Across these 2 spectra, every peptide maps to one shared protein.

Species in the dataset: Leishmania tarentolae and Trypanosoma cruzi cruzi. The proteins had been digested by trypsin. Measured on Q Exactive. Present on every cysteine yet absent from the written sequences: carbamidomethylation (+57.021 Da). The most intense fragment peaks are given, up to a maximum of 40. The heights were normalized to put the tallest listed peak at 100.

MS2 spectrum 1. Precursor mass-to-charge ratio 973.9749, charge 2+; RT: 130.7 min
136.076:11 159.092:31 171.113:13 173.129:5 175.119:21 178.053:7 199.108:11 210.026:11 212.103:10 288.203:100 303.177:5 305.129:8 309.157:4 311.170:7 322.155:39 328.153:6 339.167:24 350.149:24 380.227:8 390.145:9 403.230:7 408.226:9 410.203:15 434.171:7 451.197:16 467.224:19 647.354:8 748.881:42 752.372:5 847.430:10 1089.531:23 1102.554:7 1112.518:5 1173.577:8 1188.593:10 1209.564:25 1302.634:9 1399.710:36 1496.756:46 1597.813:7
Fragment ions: imm(Y) at 136.076, imm(W) at 159.092, internal TP-CO at 171.113, y1 at 175.119, internal TP at 199.108, internal PN at 212.103, y2 at 288.203, internal PPN at 309.157, internal PNV at 311.170, a2 at 322.155, b2 at 350.149, y3 at 403.230, internal PPNV at 408.226, internal TPPN at 410.203, b3 at 451.197, y5 at 647.354, y13(2+) at 748.881, y7 at 847.430, y9 at 1089.531, y10 at 1188.593, y11 at 1302.634, y12 at 1399.710, y13 at 1496.756, y14 at 1597.813
Putative peptide: WYTPPNVNQAEMLDIR
P(correct): 99%
Competing matches: nothing close

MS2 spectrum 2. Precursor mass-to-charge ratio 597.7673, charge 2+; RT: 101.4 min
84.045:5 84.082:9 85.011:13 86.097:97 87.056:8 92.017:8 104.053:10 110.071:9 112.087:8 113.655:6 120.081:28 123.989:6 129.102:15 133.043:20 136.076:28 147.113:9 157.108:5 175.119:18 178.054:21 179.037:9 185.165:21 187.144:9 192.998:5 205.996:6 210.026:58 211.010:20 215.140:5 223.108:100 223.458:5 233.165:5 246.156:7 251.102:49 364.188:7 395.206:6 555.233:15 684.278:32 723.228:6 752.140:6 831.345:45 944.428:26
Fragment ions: imm(E-H2O) at 84.045, imm(L/I) at 86.097, imm(R-NH3) at 112.087, imm(F) at 120.081, imm(C(cam)) at 133.043, imm(Y) at 136.076, y1-H2O at 157.108, y1 at 175.119, a2 at 223.108, b2 at 251.102, b3 at 364.188, y3 at 395.206, y4 at 555.233, y5 at 684.278, y6 at 831.345, y7 at 944.428
Putative peptide: SYLFECYGR
P(correct): 99%
Competing matches: nothing close

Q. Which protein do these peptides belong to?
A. G domain-containing protein (LtaPh_3009700, A0A640KLT9, Leishmania tarentolae).

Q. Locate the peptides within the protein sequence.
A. WYTPPNVNQAEMLDIR (649-664), SYLFECYGR (850-858).

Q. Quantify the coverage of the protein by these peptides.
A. A total of 25 of 997 residues (3%).